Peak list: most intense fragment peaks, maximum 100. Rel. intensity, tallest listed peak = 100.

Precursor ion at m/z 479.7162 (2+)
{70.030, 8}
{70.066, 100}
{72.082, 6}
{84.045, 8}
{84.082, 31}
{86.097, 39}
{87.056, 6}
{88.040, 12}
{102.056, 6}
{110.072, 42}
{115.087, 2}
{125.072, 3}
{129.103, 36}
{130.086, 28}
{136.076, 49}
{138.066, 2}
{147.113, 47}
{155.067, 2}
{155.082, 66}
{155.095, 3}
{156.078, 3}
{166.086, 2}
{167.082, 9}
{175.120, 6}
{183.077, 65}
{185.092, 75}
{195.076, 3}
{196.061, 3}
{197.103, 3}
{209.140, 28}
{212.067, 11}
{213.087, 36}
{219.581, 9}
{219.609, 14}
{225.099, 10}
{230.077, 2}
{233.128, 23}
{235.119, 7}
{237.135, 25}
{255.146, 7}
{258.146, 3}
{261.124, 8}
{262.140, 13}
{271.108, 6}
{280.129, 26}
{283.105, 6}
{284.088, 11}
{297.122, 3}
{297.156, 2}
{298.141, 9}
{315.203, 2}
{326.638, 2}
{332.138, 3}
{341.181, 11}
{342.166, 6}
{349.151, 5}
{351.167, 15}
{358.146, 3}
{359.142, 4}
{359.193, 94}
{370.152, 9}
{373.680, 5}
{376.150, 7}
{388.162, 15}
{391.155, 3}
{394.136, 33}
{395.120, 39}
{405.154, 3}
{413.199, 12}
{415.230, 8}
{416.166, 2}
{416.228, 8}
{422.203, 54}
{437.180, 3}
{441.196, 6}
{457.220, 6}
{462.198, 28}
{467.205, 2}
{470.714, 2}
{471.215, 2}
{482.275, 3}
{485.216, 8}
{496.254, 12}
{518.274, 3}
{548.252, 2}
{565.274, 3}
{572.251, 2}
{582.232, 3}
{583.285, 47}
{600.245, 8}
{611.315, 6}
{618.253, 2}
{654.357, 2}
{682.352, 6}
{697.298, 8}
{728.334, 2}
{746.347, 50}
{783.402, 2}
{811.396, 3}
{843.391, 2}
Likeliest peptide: DPYSHPDK
Estimated confidence: confident
Not ruled out: none found
Mods: none
Calculated monoisotopic mass: 957.4192 Da
Explained intensity: 60%
Backbone bonds with an ion: 7 of 7
Source protein: Bent, isoform F (bt, D1YSG0)
Location: 5465-5472
Residues the ladder does not order: none
Peak identities:
ion	m/z
y1	147.113
y2	262.140
y3	359.193
y4	496.254
y5	583.285
y6	746.347
y6(2+)	373.680
y7(2+)	422.203
b2	213.087
b3	376.150
b5	600.245
b6	697.298
b6(2+)	349.151
y1-H2O	129.103
y1-NH3	130.086
y3-H2O	341.181
y3-NH3	342.166
y5-H2O	565.274
y6-H2O	728.334
y7-H2O(2+)	413.199
b2-H2O	195.076
b5-H2O	582.232
a1	88.040
a2	185.092
a5	572.251
precursor-H2O(2+)	470.714
int. SH-CO	197.103
int. SH	225.099
int. PY-CO	233.128
int. HP	235.119
int. PY	261.124
int. YSH-H2O	370.152
int. YSH	388.162
int. SHPD	437.180
int. PYSH	485.216
immonium P	70.066
immonium K-NH3	84.082
immonium H	110.072
immonium Y	136.076
precursor-H2O(2+) M+1	471.215

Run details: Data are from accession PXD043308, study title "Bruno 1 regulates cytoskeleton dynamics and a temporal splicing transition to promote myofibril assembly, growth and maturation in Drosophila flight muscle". The sample derives from Drosophila melanogaster. Experimental condition: material: flight muscle. Digest: trypsin. Note that the data were acquired on Q Exactive HF with HCD fragmentation.